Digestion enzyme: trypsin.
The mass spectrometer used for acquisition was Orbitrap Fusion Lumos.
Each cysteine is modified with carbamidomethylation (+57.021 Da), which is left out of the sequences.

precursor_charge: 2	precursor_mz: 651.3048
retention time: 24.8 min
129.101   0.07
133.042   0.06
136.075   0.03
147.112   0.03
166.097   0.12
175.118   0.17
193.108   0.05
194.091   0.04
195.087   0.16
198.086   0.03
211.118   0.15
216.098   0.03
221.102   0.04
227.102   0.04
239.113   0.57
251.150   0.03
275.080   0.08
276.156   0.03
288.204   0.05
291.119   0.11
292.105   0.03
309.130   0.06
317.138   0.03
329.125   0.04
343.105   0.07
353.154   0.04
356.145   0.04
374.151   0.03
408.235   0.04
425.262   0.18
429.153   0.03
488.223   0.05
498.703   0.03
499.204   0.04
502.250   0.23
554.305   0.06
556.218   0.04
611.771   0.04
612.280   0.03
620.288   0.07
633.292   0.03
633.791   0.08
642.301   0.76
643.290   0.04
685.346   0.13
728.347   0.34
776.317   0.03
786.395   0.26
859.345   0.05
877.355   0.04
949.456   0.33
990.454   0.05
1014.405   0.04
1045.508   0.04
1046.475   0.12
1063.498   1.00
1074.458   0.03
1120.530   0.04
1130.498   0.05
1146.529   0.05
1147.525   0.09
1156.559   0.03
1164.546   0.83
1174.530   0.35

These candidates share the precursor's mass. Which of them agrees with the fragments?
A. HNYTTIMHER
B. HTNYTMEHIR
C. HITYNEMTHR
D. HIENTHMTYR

Candidate B, HTNYTMEHIR. How many b and y ions match? 4 for A, 13 for B, 4 for C and 3 for D.

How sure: 99%
Assignments: imm(Y) 136.075 | y1 175.118 | internal-TN-H2O 198.086 | a2 211.118 | internal-TN 216.098 | b2-H2O 221.102 | b2 239.113 | internal-HI 251.150 | y2 288.204 | b3 353.154 | y3-NH3 408.235 | y3 425.262 | b8-H2O^2 498.703 | y4 554.305 | p-H2O^2 642.301 | y5 685.346 | y6 786.395 | b7-H2O 859.345 | b7 877.355 | y7 949.456 | b8 1014.405 | y8-NH3 1046.475 | y8 1063.498 | y9-H2O 1146.529 | y9-NH3 1147.525 | y9 1164.546